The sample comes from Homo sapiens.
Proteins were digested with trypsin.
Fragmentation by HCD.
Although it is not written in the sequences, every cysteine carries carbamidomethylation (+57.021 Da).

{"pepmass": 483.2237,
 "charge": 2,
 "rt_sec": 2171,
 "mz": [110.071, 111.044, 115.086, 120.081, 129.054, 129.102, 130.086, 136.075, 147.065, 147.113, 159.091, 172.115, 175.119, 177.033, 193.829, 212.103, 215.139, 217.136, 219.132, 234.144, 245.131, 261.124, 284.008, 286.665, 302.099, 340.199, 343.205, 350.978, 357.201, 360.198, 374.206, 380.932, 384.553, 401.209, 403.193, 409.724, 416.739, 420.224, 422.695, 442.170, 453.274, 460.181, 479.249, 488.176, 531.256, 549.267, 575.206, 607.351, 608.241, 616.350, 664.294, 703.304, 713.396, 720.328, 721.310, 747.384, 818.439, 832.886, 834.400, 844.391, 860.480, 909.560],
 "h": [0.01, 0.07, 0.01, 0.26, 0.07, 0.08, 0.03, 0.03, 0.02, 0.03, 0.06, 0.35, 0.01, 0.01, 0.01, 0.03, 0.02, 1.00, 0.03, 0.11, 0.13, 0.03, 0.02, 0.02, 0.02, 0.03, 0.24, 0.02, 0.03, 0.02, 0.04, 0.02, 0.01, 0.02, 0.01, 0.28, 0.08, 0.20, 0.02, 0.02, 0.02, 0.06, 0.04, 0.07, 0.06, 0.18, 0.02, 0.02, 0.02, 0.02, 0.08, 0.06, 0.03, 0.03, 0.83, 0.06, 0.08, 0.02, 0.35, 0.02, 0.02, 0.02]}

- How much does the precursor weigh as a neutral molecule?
  Neutral mass: 964.433 Da; formula: (m/z − 1.00728) × 2.

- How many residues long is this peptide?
  8 amino acid residues.

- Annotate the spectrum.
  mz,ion
147.113,y1 +K
234.144,y2 +S
420.224,y3 +W
549.267,y4 +E
664.294,y5 +N(+0.98)
721.310,y6 +G
834.400,y7 +L
245.131,b2 +ML
129.102,y1-H2O
130.086,y1-NH3
531.256,y4-H2O
703.304,y6-H2O
217.136,a2
302.099,internal GN(+0.98)E
488.176,internal GN(+0.98)EW
159.091,Imm-W

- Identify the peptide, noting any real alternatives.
  MLGN(+0.98)EWSK
Confidence: confident, 99%

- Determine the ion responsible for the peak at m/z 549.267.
  Peak m/z 549.267 -> y4: the last 4 residues (EWSK), charge 1+.